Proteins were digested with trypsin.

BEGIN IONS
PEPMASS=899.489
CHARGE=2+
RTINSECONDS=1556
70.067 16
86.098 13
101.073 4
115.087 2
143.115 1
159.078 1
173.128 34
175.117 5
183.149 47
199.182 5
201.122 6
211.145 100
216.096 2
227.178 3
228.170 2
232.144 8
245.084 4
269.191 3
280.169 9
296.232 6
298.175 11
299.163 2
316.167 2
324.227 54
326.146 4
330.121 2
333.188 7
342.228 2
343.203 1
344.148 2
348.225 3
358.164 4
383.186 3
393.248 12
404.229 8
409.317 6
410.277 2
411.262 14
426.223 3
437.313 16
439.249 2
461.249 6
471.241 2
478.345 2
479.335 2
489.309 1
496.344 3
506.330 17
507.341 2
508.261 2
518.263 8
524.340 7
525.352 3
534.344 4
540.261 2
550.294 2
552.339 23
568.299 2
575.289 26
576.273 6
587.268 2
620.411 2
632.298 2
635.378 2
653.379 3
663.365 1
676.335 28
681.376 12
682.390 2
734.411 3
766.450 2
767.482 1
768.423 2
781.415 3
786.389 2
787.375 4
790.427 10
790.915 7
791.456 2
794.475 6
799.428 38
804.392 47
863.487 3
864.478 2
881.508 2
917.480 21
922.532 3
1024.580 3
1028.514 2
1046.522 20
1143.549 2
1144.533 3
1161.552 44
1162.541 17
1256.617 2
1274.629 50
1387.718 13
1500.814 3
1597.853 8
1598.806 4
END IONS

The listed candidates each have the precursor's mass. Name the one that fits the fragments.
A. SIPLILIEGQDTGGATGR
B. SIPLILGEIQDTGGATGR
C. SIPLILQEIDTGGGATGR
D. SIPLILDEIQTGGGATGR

SIPLILDEIQTGGGATGR, choice D. b and y ions matched to peaks: 16 for A, 16 for B, 18 for C and 22 for D.

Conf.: very high, 99%
Assignments:
- y(1), 175.117
- y(2), 232.144
- y(3), 333.188
- y(4), 404.229
- y(5), 461.249
- y(6), 518.263
- y(7), 575.289
- y(8), 676.335
- y(9), 804.392
- y(10), 917.480
- y(11), 1046.522
- y(12), 1161.552
- y(13), 1274.629
- y(14), 1387.718
- y(15), 1500.814
- y(16), 1597.853
- y(16)^2+, 799.428
- b(2), 201.122
- b(3), 298.175
- b(4), 411.262
- b(5), 524.340
- b(8), 881.508
- y(3)-NH3, 316.167
- y(9)-H2O, 786.389
- y(9)-NH3, 787.375
- y(11)-H2O, 1028.514
- y(12)-H2O, 1143.549
- y(12)-NH3, 1144.533
- y(13)-H2O, 1256.617
- y(16)-H2O^2+, 790.427
- y(16)-NH3^2+, 790.915
- b(3)-H2O, 280.169
- b(4)-H2O, 393.248
- b(5)-H2O, 506.330
- b(8)-H2O, 863.487
- a(2), 173.128
- a(5), 496.344
- int(TG), 159.078
- int(IP-CO), 183.149
- int(LI-CO), 199.182
- int(IP), 211.145
- int(TGG), 216.096
- int(LI), 227.178
- int(IPL), 324.227
- int(IQT), 343.203
- int(LDE), 358.164
- int(IPLI), 437.313
- int(ILDE), 471.241
- int(PLILD), 552.339
- int(PLILDE), 681.376
- immonium P, 70.067
- immonium L/I, 86.098
- immonium Q, 101.073
- b(5)-H2O isotope, 507.341
- b(5) isotope, 525.352
- int(PLILDE) isotope, 682.390
- b(8)-H2O isotope, 864.478
- y(12) isotope, 1162.541